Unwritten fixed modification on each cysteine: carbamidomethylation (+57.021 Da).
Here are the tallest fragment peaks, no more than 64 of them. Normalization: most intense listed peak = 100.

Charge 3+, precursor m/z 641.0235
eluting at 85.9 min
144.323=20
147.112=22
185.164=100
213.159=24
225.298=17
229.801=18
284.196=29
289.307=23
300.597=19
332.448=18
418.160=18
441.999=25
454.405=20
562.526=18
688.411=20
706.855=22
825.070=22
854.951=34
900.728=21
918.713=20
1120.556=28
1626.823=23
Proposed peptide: LVALIGPHVSEACQSVLK
Chance of being right: 0.60
Alternatives: none of these - 0.40
Neutral mass: 1920.049 Da
What each peak is:
147.112: y(1)
1120.556: y(10)
854.951: y(16)^2
213.159: b(2)
284.196: b(3)
185.164: a(2)

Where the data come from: The sample was prepared from Sparus aurata. Experimental condition: material: skin mucus; treatment: hypoxia. Digestion of the proteins employed trypsin. Acquisition instrument: Q Exactive.